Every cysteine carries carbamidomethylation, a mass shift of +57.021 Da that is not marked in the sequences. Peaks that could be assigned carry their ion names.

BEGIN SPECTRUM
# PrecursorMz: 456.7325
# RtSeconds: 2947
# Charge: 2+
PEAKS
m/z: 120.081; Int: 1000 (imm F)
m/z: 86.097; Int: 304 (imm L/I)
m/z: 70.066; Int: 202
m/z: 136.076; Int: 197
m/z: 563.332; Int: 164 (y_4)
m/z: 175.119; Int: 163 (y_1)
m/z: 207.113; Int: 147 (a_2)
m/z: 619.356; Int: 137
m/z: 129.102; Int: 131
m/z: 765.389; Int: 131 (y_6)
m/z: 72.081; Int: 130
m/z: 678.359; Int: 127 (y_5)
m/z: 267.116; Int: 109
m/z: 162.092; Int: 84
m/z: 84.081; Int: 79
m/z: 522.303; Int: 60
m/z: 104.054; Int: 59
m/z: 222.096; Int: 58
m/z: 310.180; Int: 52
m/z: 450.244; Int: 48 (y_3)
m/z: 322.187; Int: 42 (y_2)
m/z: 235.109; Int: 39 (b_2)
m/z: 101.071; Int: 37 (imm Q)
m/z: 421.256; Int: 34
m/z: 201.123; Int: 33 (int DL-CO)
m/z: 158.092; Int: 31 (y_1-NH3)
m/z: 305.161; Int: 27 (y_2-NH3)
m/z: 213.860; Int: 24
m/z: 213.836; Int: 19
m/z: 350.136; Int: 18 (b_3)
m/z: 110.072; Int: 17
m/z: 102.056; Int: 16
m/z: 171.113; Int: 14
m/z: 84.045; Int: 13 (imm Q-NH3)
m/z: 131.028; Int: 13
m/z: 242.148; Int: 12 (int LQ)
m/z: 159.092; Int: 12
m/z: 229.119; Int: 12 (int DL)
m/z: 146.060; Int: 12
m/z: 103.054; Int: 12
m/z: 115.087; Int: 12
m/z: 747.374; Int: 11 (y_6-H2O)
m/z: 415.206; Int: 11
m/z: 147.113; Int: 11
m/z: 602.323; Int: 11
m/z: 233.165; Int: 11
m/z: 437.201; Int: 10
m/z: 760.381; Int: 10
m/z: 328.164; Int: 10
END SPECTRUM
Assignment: FSDLQFR
Est. probability: 0.99
Modified residues: none | Molecular formula: C42H61N11O12 | Theoretical neutral mass: 911.4501 Da | Explained intensity: 60% | Backbone bonds with an ion: 6 of 6 | Protein: Uncharacterized protein (DPMN_051150, A0A9D4CJF2) | Protein positions: 790-796 | Taxon: Dreissena polymorpha | Observed mass: 911.450 Da

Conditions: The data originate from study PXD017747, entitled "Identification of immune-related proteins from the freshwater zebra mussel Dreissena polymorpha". The material is from Dreissena polymorpha. The protein sample was treated with trypsin for digestion. Acquired on Q Exactive HF.